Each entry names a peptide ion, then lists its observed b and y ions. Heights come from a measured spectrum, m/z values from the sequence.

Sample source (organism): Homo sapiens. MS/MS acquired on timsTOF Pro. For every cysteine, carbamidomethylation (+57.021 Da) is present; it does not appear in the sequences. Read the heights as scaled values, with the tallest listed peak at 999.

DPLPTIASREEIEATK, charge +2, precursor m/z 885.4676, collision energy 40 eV
326.171	999	b3
448.240	839	y4
637.356	906	b6
795.425	599	b8
1133.580	626	y10

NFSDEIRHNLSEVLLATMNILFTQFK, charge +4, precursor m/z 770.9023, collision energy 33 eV
294.181	539	y2
422.240	248	y3
523.287	348	y4
670.356	560	y5
721.837	999	b12++
771.371	243	b13++
783.440	330	y6
827.913	408	b14++
884.455	560	b15++
884.489	473	y15++
896.524	395	y7
919.973	799	b16++
970.497	595	b17++
1010.567	274	y8
1093.039	395	b19++
1141.607	213	y9
1206.123	269	b21++
1242.655	39	y10

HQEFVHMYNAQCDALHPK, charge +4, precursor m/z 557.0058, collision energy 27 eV
494.309	422	y4
536.737	813	b8++
542.236	360	b4
565.346	385	y5
593.759	571	b9++
629.277	794	b10++
641.304	410	b5
724.326	434	y12++
773.322	999	b12++
840.403	87	y7